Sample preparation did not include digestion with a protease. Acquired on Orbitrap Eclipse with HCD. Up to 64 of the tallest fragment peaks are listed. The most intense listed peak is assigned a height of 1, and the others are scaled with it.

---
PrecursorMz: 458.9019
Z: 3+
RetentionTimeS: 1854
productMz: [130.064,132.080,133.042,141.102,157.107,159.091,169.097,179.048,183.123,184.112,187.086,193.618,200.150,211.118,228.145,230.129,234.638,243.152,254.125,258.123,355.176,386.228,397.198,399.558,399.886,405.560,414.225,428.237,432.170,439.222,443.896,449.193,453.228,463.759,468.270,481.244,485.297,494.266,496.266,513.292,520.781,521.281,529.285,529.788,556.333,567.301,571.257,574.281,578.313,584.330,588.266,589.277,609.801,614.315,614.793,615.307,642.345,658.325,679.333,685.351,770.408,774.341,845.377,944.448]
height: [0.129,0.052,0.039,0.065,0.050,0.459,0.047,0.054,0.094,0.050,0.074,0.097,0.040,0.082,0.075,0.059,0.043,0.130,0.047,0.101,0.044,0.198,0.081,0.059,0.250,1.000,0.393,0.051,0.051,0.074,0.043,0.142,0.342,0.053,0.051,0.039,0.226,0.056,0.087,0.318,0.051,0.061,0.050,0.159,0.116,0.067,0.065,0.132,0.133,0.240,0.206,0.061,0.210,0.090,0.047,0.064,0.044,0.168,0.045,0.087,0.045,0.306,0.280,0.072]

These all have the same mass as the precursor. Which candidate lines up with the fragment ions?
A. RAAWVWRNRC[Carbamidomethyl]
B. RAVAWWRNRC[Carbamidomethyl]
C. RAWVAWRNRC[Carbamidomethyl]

C; RAWVAWRNRC[Carbamidomethyl]. Matched b and y ions stand at 9 for A, 9 for B and 12 for C.

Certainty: 0.99
Fragment assignments:
m/z 159.091: imm(W)
m/z 414.225: b3
m/z 453.228: precursor-NH3(3+)
m/z 513.292: b4
m/z 774.341: y5-NH3
m/z 845.377: y6-NH3
m/z 584.330: b5
m/z 485.297: a4
m/z 609.801: y9(2+)
m/z 588.266: y4-NH3
m/z 386.228: a3
m/z 449.193: y3
m/z 574.281: y8(2+)
m/z 556.333: a5
m/z 258.123: int AW
m/z 496.266: b4-NH3
m/z 211.118: b2-NH3
m/z 397.198: b3-NH3
m/z 228.145: b2
m/z 944.448: y7-NH3
m/z 567.301: b5-NH3
m/z 521.281: b8(2+)+i
m/z 230.129: int AW-CO
m/z 179.048: y1
m/z 463.759: b7(2+)
m/z 520.781: b8(2+)
m/z 432.170: y3-NH3
m/z 770.408: b6
m/z 200.150: a2
m/z 133.042: imm(C(cam))
m/z 481.244: y7(2+)